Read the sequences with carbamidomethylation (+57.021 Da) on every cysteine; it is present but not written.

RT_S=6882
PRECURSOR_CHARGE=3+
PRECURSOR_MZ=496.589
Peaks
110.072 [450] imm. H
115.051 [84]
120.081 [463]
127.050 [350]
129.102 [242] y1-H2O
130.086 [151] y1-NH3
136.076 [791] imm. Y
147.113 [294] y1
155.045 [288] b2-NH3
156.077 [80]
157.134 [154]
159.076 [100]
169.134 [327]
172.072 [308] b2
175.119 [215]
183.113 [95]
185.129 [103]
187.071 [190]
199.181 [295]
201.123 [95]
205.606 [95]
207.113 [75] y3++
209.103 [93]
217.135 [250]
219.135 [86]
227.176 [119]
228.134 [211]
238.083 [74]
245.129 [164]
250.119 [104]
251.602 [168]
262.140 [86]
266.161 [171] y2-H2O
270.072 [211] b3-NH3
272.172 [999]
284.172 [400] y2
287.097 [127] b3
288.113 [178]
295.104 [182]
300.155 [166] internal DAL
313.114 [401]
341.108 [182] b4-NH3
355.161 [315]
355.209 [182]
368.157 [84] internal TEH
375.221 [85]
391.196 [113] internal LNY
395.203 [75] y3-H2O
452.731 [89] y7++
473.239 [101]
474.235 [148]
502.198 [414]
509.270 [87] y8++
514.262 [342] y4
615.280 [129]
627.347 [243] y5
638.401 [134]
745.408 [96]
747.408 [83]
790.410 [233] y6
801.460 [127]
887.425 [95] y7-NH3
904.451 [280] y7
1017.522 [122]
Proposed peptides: {"GNDALLNYLTEHK": "99%"}
Modified residues: none
Chemical formula: C65H102N18O22
Calculated monoisotopic mass: 1486.7416 Da
Intensity explained: 42%
Backbone bonds with an ion: 10 of 12
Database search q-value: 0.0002
Source protein: Lipase maturation factor (CELE_K11G12.6, Q2L6Y0)
Position in protein: 554-566
Taxon: Caenorhabditis elegans
Precursor neutral mass: 1486.745 Da
Stretches of unproven order: G1-N2, A4-L5

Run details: The study's record names Caenorhabditis elegans and Homo sapiens. Proteolysis: trypsin. Mass spectrometer: Q Exactive HF. Fragmentation method: HCD.